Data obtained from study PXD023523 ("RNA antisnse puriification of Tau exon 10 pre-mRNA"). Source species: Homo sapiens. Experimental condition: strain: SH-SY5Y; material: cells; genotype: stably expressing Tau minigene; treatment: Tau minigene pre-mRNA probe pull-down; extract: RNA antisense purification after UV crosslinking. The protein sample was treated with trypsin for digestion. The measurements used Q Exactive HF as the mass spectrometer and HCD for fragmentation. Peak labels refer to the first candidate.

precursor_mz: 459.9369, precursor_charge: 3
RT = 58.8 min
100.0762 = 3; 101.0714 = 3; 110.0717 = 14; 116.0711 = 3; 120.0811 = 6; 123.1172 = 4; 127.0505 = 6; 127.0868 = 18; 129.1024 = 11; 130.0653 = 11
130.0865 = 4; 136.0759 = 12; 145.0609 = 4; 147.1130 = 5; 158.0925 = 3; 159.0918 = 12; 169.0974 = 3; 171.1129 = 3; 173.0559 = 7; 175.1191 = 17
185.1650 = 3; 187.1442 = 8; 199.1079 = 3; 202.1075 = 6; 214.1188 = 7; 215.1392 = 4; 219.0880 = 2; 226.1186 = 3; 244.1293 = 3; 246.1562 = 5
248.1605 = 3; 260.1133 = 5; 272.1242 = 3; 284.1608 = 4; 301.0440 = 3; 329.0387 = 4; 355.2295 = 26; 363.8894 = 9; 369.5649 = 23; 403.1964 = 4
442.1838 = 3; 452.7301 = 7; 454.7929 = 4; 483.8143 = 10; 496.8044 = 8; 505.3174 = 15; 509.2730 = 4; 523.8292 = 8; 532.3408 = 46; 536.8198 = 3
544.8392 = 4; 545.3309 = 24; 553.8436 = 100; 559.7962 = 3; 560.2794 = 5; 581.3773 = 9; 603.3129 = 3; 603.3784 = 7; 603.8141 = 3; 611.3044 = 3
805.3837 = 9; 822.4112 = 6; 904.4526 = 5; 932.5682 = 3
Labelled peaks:
- a2+, 145.0609
- y1-NH3+, 158.0925
- b2+, 173.0559
- y1+, 175.1191
- a3+, 244.1293
- b3+, 272.1242
- y9+++, 369.5649
- y7++, 454.7929
- y8-NH3++, 496.8044
- y8++, 505.3174
- y9-H2O++, 544.8392
- y9-NH3++, 545.3309
- y9++, 553.8436
- y5+, 581.3773
- y10++, 603.3784
Ranking:
1) GDVPTK(+43.01)RPPVLR: 90%
Modifications: carbamylation on K6
Error: +0.0 ppm
Matched intensity: 41%
Bond coverage: 6 of 11
Source protein: Large ribosomal subunit protein eL8 (RPL7A, P62424)
Taxon: Homo sapiens
Precursor neutral mass: 1376.789 Da